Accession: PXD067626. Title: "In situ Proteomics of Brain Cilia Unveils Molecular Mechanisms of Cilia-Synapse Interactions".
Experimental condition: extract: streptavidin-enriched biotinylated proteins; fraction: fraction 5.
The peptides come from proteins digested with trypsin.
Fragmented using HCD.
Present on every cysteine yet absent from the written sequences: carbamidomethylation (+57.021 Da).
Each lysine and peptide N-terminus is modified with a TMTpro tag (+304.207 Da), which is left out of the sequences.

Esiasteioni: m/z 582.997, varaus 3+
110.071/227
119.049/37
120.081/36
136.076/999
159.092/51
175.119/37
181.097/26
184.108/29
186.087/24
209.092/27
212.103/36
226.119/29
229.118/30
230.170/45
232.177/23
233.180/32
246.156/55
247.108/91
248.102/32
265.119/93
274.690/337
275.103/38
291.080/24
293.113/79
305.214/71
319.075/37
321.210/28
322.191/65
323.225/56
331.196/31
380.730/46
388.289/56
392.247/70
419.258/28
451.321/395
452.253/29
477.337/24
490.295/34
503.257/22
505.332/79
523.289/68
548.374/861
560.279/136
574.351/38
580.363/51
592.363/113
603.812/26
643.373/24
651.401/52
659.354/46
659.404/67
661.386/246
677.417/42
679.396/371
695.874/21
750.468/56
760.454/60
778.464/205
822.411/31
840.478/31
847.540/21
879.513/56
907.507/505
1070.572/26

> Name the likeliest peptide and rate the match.
SLSSVEYEPK - 99%

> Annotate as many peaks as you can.
136.076: immonium Y, 229.118: int. VE, 265.119: int. EY-CO, 274.690: y2++, 275.103: int. EY-H2O, 293.113: int. EY, 305.214: whole tag, 392.247: b1, 451.321: y1, 477.337: a2, 505.332: b2, 548.374: y2, 574.351: b3-H2O, 592.363: b3, 651.401: a4, 659.404: y3-H2O, 661.386: b4-H2O, 677.417: y3, 679.396: b4, 750.468: a5, 760.454: b5-H2O, 778.464: b5, 840.478: y4, 879.513: a6, 907.507: b6, 1070.572: b7